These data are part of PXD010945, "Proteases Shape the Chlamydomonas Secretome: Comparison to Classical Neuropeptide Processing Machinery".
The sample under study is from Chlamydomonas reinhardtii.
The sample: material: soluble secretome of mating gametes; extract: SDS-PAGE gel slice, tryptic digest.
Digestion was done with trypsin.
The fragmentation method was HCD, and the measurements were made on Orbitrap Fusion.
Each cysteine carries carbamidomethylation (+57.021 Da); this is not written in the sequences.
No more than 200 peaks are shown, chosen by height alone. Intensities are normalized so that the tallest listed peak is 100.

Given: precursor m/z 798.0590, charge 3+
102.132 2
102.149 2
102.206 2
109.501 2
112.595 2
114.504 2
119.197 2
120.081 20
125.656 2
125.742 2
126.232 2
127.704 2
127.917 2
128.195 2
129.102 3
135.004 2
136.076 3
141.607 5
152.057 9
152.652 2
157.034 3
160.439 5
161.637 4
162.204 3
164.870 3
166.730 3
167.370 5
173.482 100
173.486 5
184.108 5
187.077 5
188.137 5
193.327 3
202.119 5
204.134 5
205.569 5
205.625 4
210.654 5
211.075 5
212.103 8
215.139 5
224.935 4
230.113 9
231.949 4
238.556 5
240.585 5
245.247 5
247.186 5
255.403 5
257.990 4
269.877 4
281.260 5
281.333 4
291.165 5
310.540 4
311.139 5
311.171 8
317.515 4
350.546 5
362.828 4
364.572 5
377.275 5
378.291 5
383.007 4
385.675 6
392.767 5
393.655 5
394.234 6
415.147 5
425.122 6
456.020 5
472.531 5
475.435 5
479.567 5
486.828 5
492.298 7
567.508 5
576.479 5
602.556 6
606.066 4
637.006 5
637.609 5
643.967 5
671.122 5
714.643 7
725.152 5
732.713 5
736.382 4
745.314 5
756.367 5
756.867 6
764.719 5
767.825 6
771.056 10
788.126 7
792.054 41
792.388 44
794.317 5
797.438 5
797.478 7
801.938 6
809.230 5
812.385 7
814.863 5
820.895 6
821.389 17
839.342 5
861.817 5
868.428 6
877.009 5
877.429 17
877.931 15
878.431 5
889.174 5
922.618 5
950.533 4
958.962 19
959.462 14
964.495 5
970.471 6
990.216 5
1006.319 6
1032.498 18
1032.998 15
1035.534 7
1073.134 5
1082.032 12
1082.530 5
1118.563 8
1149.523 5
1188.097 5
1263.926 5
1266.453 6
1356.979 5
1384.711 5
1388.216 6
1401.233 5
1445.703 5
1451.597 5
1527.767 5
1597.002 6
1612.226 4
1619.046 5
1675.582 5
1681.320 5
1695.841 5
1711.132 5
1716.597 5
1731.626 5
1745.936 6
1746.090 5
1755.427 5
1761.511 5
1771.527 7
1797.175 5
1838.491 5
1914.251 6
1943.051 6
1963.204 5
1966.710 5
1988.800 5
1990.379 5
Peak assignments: 120.081 = immonium F, 129.102 = y1-H2O, 136.076 = immonium Y, 202.119 = a2, 204.134 = y2, 212.103 = b2-H2O, 230.113 = b2, 291.165 = y3, 311.171 = b3-H2O, 756.367 = y14 2+, 756.867 = y14 2+ iso1, 792.054 = p-H2O 3+, 792.388 = p-H2O 3+ iso1, 820.895 = y15 2+, 868.428 = y16-H2O 2+, 877.429 = y16 2+, 877.931 = y16 2+ iso1, 878.431 = y16 2+ iso2, 958.962 = y17 2+, 959.462 = y17 2+ iso1, 964.495 = y9, 1032.498 = y18 2+, 1032.998 = y18 2+ iso1, 1035.534 = y10, 1082.032 = y19 2+, 1082.530 = y19 2+ iso1, 1118.563 = y11-CH4SO
Sequence: QTVFYLEDTLM[+15.9949]ASKDETISGK (prob. 0.99)
Modifications: oxidation on M11
Calculated monoisotopic mass: 2391.1516 Da
Precursor mass error: +1.5 ppm
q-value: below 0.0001
Source protein: Protein arginine N-methyltransferase 1 (PRMT1, A8IEF3)
Location: 288-308
Taxon: Chlamydomonas reinhardtii
Observed mass: 2391.155 Da
Order not fixed by the main ion series: Q1-T2, D8-M11, S13-I18, G20-K21